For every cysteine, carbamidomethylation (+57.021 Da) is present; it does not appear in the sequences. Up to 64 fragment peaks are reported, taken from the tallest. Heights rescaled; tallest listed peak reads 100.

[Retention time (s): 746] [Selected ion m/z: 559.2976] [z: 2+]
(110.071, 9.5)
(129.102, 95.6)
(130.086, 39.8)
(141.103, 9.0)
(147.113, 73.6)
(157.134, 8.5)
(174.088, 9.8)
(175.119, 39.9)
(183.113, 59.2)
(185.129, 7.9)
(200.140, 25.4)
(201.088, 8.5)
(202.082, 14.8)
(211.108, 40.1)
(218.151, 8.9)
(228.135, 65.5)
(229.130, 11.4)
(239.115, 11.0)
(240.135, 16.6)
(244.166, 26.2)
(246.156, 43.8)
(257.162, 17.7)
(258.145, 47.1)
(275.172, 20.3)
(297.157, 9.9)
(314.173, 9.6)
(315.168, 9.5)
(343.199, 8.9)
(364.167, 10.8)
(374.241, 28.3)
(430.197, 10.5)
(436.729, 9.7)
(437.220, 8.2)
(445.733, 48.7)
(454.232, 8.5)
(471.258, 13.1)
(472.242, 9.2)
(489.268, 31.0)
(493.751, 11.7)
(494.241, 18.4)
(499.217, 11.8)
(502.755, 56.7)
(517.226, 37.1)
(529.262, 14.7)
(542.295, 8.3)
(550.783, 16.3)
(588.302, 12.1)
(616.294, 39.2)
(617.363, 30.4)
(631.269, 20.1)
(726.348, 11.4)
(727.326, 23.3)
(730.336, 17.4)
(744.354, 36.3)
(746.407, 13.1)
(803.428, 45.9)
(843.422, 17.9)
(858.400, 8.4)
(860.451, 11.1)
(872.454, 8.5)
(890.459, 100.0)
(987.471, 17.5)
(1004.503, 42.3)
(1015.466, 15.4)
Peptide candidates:
#1 LNSGEKDVQK | almost certain, 99%
Elemental formula: C46H80N14O18 | Precursor error: +2.8 ppm | Intensity explained: 70% | Residues the ladder does not order: none
Identified fragments: y_1+ (147.113), y_2+ (275.172), y_3+ (374.241), y_4+ (489.268), y_5+ (617.363), y_6+ (746.407), y_7+ (803.428), y_8+ (890.459), y_8++ (445.733), y_9+ (1004.503), y_9++ (502.755), b_2+ (228.135), b_3+ (315.168), b_7+ (744.354), b_8+ (843.422), y_1-H2O+ (129.102), y_1-NH3+ (130.086), y_2-H2O+ (257.162), y_2-NH3+ (258.145), y_4-H2O+ (471.258), y_4-NH3+ (472.242), y_8-H2O+ (872.454), y_8-H2O++ (436.729), y_8-NH3++ (437.220), y_9-NH3+ (987.471), y_9-H2O++ (493.751), y_9-NH3++ (494.241), b_2-NH3+ (211.108), b_3-H2O+ (297.157), b_7-H2O+ (726.348), b_7-NH3+ (727.326), b_7-NH3++ (364.167), a_2+ (200.140), parent-NH3++ (550.783), internal NS-CO (174.088), internal NS (202.082), internal KDV (343.199), internal GEKD (430.197)

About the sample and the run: Sample species: Homo sapiens. Experimental condition: clinical group: histologically normal; time: adult; material: prostate; extract: SDS-PAGE gel protein fractionation; method: gel fractionation, LTQ Orbitrap Elite; fraction: 16. For digestion, trypsin was used. Peptides were fragmented with HCD.